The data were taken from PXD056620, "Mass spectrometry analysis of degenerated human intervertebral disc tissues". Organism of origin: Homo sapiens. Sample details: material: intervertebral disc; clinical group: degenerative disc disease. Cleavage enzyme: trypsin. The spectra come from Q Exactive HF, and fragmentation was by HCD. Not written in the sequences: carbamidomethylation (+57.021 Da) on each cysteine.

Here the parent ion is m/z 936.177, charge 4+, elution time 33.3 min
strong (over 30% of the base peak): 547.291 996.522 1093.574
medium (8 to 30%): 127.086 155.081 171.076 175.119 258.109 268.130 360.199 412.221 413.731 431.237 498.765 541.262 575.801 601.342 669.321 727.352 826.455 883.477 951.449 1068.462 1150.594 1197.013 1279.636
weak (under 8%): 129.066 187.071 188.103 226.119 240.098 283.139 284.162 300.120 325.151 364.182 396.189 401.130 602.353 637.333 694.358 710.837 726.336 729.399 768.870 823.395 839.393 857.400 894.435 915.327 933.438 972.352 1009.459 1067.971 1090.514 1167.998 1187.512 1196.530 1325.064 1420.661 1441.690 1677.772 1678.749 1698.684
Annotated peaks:
mz,ion
175.119,y1
360.199,y3
431.237,y4
601.342,y6
729.399,y7
826.455,y8
413.731,y8++
883.477,y9
996.522,y10
498.765,y10++
1093.574,y11
547.291,y11++
1150.594,y12
575.801,y12++
1279.636,y13
129.066,b2
258.109,b3
541.262,b6
669.321,b7
726.336,b8
823.395,b9
894.435,b10
951.449,b11
1677.772,b18
839.393,b18++
1067.971,b23++
1167.998,b25++
1325.064,b29++
240.098,b3-H2O
933.438,b11-H2O
1187.512,b26-H2O++
127.086,GP-CO internal
155.081,GP internal
171.076,P[+15.9949]G internal
187.071,GE internal
226.119,PQ internal
268.130,GPP[+15.9949] internal
283.139,QGP internal
284.162,P[+15.9949]GL internal
300.120,GEP[+15.9949] internal
325.151,GPP[+15.9949]G internal
396.189,P[+15.9949]GPQ internal
401.130,P[+15.9949]GDD internal
412.221,P[+15.9949]GLQ internal
Suggested sequence: AGEP[+15.9949]GLQGPAGP[+15.9949]P[+15.9949]GEKGEP[+15.9949]GDDGP[+15.9949]SGAEGPP[+15.9949]GPQGLAGQR
Posterior probability: 70%
Lower-ranked matches: other (confidence 30%)
Observed mass: 3740.679 Da